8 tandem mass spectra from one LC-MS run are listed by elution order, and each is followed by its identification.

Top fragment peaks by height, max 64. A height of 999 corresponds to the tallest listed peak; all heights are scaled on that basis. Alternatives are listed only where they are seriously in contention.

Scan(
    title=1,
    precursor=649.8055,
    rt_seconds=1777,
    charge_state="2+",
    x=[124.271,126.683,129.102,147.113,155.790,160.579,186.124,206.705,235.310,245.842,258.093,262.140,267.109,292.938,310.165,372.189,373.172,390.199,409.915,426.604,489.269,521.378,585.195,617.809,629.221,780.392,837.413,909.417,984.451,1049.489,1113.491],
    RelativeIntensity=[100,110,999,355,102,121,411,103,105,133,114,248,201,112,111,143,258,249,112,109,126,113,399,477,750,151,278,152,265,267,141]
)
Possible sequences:
#1 GKEM(ox)GQYVQDK: 99%
Elemental formula: C54H87N15O20S
Bonds covered: 8 of 10
Order not fixed by the main ion series: G1-K2, Q6-Y7
Fragment ions:
129.102 y1-H2O
147.113 y1
186.124 b2
262.140 y2
372.189 y3-H2O
373.172 y3-NH3
390.199 y3
489.269 y4
617.809 parent-CH4SO++
780.392 y6
837.413 y7
909.417 b8
984.451 y8
1049.489 y9-CH4SO
1113.491 y9

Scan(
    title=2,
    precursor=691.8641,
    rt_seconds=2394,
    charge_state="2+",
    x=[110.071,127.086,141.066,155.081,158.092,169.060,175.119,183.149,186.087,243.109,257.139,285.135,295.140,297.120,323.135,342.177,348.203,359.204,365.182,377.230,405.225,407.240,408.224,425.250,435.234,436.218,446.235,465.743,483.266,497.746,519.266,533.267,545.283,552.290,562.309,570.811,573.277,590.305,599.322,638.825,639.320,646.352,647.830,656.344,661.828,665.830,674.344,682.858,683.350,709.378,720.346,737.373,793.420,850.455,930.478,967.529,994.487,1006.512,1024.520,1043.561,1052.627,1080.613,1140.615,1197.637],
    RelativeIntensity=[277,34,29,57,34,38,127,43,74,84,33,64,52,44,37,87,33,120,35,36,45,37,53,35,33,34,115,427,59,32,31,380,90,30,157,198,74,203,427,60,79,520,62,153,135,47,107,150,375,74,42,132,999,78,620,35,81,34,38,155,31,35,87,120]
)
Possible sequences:
#1 ANGPLHFISSPSR: 99%
Elemental formula: C61H95N19O18
Bonds covered: 11 of 12
Order not fixed by the main ion series: P11-S12
Fragment ions:
110.071 immonium H
127.086 int GP-CO
155.081 int GP
158.092 a2
169.060 b2-NH3
175.119 y1
186.087 b2
243.109 b3
257.139 int HF-CO
285.135 int HF
323.135 b4-NH3
342.177 y3-NH3
348.203 int PLH
359.204 y3
405.225 int GPLH
435.234 b5-H2O
436.218 b5-NH3
446.235 y4
465.743 y8++
533.267 y5
552.290 b11-H2O++
562.309 a6
570.811 y10++
573.277 b6-NH3
590.305 b6
599.322 y11++
646.352 y6
647.830 y12-NH3++
656.344 y12++
682.858 parent-H2O++
683.350 parent-NH3++
709.378 a7
720.346 b7-NH3
737.373 b7
793.420 y7
850.455 b8
930.478 y8
1006.512 b10-H2O
1024.520 b10
1043.561 y9
1140.615 y10
1197.637 y11

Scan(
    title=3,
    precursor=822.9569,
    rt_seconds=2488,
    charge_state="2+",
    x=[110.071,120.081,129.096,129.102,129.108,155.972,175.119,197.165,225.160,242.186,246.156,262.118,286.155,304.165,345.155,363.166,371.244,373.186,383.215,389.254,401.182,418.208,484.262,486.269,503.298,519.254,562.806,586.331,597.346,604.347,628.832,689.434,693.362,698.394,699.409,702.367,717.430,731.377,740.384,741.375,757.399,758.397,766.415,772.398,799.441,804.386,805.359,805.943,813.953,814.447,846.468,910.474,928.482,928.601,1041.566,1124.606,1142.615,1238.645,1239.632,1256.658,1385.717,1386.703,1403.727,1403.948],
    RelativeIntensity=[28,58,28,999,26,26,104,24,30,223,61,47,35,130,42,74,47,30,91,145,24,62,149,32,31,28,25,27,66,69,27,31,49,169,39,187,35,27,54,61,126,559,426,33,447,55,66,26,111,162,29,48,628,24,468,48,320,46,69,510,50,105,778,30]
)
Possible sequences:
#1 IKFNTLETTLTHAR: 99%
Elemental formula: C73H121N21O22
Bonds covered: 13 of 13
Order not fixed by the main ion series: none
Fragment ions:
110.071 immonium H
120.081 immonium F
175.119 y1
225.160 b2-NH3
242.186 b2
246.156 y2
262.118 int FN
345.155 int FNT-H2O
363.166 int FNT
371.244 b3-H2O
383.215 y3
389.254 b3
484.262 y4
486.269 b4-NH3
503.298 b4
562.806 y10-H2O++
586.331 b5-H2O
597.346 y5
604.347 b5
628.832 y11++
689.434 a6
693.362 y12-H2O++
698.394 y6
702.367 y12++
717.430 b6
766.415 y13++
799.441 y7
813.953 parent-H2O++
814.447 parent-NH3++
846.468 b7
910.474 y8-H2O
928.482 y8
1041.566 y9
1124.606 y10-H2O
1142.615 y10
1238.645 y11-H2O
1239.632 y11-NH3
1256.658 y11
1385.717 y12-H2O
1386.703 y12-NH3
1403.727 y12

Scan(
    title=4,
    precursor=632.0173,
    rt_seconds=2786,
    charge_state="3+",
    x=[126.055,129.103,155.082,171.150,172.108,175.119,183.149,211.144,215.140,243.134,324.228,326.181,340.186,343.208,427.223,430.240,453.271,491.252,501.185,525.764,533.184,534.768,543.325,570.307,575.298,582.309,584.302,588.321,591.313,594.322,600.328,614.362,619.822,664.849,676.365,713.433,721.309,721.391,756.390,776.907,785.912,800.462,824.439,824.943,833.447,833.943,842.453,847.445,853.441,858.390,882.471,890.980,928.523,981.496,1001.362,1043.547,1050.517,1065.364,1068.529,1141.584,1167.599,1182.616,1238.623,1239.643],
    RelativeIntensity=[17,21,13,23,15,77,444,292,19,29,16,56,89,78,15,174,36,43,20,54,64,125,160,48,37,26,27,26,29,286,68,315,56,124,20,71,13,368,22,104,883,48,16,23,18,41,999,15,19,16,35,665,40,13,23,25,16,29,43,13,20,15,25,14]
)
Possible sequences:
#1 IPLELERDQSVALSPAR: 99%
Elemental formula: C82H140N24O27
Bonds covered: 16 of 16
Order not fixed by the main ion series: none
Fragment ions:
172.108 y3++
175.119 y1
183.149 a2
211.144 b2
215.140 int LE-CO
243.134 int LE
324.228 b3
326.181 y3-NH3
340.186 int PLE
343.208 y3
430.240 y4
453.271 b4
543.325 y5
582.309 b10-H2O++
591.313 b10++
594.322 y16+++
600.328 y11++
614.362 y6
664.849 y12++
676.365 b12++
713.433 y7
721.391 y13++
776.907 y14-H2O++
785.912 y14++
800.462 y8
824.943 b15++
833.447 y15-H2O++
833.943 y15-NH3++
842.453 y15++
882.471 y16-NH3++
890.980 y16++
928.523 y9
1043.547 y10
1182.616 y11-NH3

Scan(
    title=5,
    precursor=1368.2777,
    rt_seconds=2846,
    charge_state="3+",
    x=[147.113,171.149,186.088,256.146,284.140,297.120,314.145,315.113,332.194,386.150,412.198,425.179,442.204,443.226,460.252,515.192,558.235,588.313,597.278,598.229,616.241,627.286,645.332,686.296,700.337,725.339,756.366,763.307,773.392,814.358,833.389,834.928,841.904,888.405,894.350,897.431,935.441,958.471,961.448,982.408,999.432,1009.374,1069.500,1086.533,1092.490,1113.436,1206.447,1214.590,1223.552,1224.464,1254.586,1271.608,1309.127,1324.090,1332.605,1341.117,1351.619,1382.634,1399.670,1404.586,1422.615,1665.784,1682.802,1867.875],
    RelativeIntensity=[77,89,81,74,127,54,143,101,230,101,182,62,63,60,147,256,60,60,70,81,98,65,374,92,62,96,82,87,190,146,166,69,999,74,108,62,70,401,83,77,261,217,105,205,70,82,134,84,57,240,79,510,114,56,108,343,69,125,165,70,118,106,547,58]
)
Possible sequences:
#1 VVPGC(cam)AETFMDSQPM(ox)QGQQQGQPWQGQQGQQGQQGQK: 90%
Elemental formula: C169H260N54O60S3
Bonds covered: 16 of 36
Order not fixed by the main ion series: V1-F9, D11-Q13, P14-Q20, G21-Q22, P23-W24, G29-Q30, G35-Q36
Fragment ions:
147.113 y1
171.149 a2
186.088 int QG
256.146 int PW-CO
284.140 int PW
314.145 int QGQ
315.113 int PGC(cam)
332.194 y3
386.150 int PGC(cam)A
412.198 int QPW
442.204 int QGQQ
443.226 y4-NH3
460.252 y4
515.192 int PGC(cam)AE
558.235 int PM(ox)QGQ
588.313 y5
597.278 int PWQGQ
616.241 int PGC(cam)AET
645.332 y6
686.296 int PM(ox)QGQQ
700.337 y13++
725.339 int PWQGQQ
756.366 y7-NH3
773.392 y7
833.389 y15-NH3++
841.904 y15++
958.471 y9
961.448 b9
1069.500 y10-NH3
1086.533 y10
1092.490 b10
1214.590 y11
1254.586 y12-NH3
1271.608 y12
1332.605 y24-NH3++
1341.117 y24++
1382.634 y13-NH3
1399.670 y13
1404.586 b13-H2O
1422.615 b13
1665.784 y15-NH3
1682.802 y15
1867.875 y17

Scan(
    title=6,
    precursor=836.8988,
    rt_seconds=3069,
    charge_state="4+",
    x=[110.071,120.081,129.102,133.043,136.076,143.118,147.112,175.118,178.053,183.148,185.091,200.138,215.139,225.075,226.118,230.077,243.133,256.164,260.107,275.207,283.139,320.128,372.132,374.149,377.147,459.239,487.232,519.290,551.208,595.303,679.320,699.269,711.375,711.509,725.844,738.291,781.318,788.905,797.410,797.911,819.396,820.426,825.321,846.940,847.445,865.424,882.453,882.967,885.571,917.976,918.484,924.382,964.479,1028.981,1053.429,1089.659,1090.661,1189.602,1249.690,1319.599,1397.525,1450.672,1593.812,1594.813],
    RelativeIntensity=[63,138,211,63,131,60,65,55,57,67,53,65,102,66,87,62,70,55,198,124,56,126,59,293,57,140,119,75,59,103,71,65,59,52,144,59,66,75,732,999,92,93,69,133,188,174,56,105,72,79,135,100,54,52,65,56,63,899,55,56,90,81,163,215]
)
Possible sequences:
#1 YDKSDESVENDDLAAVPSC(cam)C(cam)GFSSPLLIKK: 99%
Elemental formula: C143H226N36O52S2
Bonds covered: 15 of 29
Order not fixed by the main ion series: Y1-E6, N10-D12, P17-C19, G21-F22, P25-I28
Fragment ions:
120.081 immonium F
129.102 y1-H2O
133.043 immonium C(cam)
136.076 immonium Y
147.112 y1
256.164 int LAA
275.207 y2
699.269 b12++
711.509 y6
738.291 b6
797.410 y14++
797.911 y14++ 13C
825.321 b7
846.940 y15++
847.445 y15++ 13C
882.453 y16++
885.571 y8
917.976 y17++
918.484 y17++ 13C
924.382 b8
1053.429 b9
1089.659 y10
1090.661 y10 13C
1249.690 y11
1397.525 b12
1593.812 y14
1594.813 y14 13C

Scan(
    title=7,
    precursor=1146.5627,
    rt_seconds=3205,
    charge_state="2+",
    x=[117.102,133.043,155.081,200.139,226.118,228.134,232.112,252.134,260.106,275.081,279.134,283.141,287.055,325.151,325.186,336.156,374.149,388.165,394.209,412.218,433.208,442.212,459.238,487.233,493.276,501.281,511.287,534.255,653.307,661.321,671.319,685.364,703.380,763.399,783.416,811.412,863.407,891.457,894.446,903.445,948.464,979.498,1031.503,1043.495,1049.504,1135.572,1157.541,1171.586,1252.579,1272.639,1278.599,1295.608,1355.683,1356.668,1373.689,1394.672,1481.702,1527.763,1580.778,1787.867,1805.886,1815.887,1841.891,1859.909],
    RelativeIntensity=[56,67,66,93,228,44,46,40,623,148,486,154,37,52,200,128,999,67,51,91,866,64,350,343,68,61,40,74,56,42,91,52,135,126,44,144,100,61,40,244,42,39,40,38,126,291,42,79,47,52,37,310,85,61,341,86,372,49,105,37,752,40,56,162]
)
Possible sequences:
#1 VC(cam)NIPQVSVC(cam)PFQKTTPGPY: 99%
Elemental formula: C102H158N26O30S2
Bonds covered: 14 of 19
Order not fixed by the main ion series: V1-C2, P5-Q6, P11-F12, K14-T15, P19-Y20
Fragment ions:
133.043 immonium C(cam)
155.081 int PG
200.139 int NI-CO
226.118 int PQ
228.134 int NI
232.112 a2
252.134 int PGP
260.106 b2
275.081 int C(cam)N
279.134 y2
325.186 int NIP
336.156 y3
374.149 b3
388.165 int C(cam)NI
412.218 int PQVS
433.208 y4
459.238 a4
487.233 b4
501.281 int PFQK
511.287 int PQVSV
534.255 y5
671.319 int PQVSVC(cam)
703.380 int PFQKTT
763.399 y7
783.416 a7
811.412 b7
891.457 y8
894.446 y16-H2O++
903.445 y16++
979.498 b9-H2O
1135.572 y10
1157.541 b10
1295.608 y11
1394.672 y12
1481.702 y13
1580.778 y14
1787.867 y16-H2O
1805.886 y16
1841.891 b16-H2O
1859.909 b16

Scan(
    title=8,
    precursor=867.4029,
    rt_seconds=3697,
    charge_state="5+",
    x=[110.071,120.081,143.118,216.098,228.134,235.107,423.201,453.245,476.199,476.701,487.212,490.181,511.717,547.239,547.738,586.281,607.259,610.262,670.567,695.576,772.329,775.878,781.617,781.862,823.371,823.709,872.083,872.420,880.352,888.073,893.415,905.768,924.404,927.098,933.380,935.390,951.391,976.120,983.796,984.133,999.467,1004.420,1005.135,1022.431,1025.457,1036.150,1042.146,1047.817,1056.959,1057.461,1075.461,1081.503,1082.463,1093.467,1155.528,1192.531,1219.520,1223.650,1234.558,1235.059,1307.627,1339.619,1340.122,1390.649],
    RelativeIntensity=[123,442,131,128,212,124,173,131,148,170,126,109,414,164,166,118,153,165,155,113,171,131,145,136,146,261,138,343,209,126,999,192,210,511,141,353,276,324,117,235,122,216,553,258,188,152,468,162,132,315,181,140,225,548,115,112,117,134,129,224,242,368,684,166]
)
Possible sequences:
#1 MGTSMVDSAAAAVQSFTPINQIHQHLC(cam)AFHFYAYDM(ox)TR: 90%
Elemental formula: C190H282N52O57S4
Bonds covered: 18 of 37
Order not fixed by the main ion series: M1-V6, D7-A9, P18-I19, N20-I22, H23-Q24, H25-F29, A33-D35, M36-R38
Fragment ions:
110.071 immonium H
120.081 immonium F
216.098 int QS
228.134 int VQ
235.107 int SF
423.201 y3
453.245 int PINQ
490.181 b5-H2O
607.259 b6
610.262 y9++
772.329 y6
823.371 y19+++
823.709 y19+++ 13C
880.352 b9
893.415 y21+++
924.404 y14++
927.098 y22+++
933.380 b10-H2O
935.390 y7
951.391 b10
976.120 y23+++
1004.420 b11-H2O
1005.135 y24+++
1022.431 b11
1047.817 y25+++
1056.959 y16++
1057.461 y16++ 13C
1075.461 b12-H2O
1082.463 y8
1093.467 b12
1192.531 b13
1219.520 y9
1234.558 y19++
1235.059 y19++ 13C
1307.627 y21-CH4SO++
1339.619 y21++
1340.122 y21++ 13C

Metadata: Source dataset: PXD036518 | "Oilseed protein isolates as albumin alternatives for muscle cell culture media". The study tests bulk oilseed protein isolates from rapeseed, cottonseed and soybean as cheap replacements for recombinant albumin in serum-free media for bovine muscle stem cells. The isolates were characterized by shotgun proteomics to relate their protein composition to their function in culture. Recorded for this sample: organism: Brassica napus; material: rapeseed protein isolate; extract: alkaline extraction, acid precipitation, soluble at pH 7.2, ultrafiltration 3 kDa. Proteins were subjected to digestion with trypsin. Fragmentation was carried out by HCD, with Orbitrap Exploris 480 as the instrument.